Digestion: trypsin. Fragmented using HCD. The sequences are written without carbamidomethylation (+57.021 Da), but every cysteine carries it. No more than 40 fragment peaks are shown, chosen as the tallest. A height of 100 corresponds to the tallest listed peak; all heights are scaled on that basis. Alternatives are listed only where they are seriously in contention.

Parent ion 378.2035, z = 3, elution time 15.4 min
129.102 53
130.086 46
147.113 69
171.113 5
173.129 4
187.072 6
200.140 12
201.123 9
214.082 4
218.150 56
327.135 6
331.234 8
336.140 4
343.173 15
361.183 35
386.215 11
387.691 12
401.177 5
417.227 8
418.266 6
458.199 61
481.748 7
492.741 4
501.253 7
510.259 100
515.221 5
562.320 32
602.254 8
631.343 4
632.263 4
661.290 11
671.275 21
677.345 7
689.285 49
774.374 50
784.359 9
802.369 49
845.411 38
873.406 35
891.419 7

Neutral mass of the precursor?
That works out to 1131.589 Da: (m/z − 1.00728) × 3.

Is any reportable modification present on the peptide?
Yes - deamidation on N5.

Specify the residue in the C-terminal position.
K = lysine.

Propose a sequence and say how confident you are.
LGERN[+0.9840]GSSLAK
Confidence: 99%
Next best: nothing close

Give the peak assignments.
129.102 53 y1-H2O
130.086 46 y1-NH3
147.113 69 y1
171.113 5 b2
173.129 4 ?
187.072 6 int. GE
200.140 12 y2-H2O
201.123 9 y2-NH3
214.082 4 ?
218.150 56 y2
327.135 6 ?
331.234 8 y3
336.140 4 ?
343.173 15 int. GER
361.183 35 ?
386.215 11 ?
387.691 12 ?
401.177 5 int. ERN[+0.9840]
417.227 8 y8++
418.266 6 y4
458.199 61 int. GERN[+0.9840]
481.748 7 y9++
492.741 4 ?
501.253 7 y10-H2O++
510.259 100 y10++
515.221 5 ?
562.320 32 y6
602.254 8 ?
631.343 4 ?
632.263 4 ?
661.290 11 ?
671.275 21 ?
677.345 7 y7
689.285 49 ?
774.374 50 a8
784.359 9 b8-H2O
802.369 49 b8
845.411 38 ?
873.406 35 ?
891.419 7 ?

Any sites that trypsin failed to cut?
Cleavage did not occur after R4; the total is 1.

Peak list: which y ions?
y1, y2, y3, y4, y6, y7, y8, y9 and y10.

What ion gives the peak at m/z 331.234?
At m/z 331.234: y3, corresponding to the last 3 residues (LAK), charge 1+.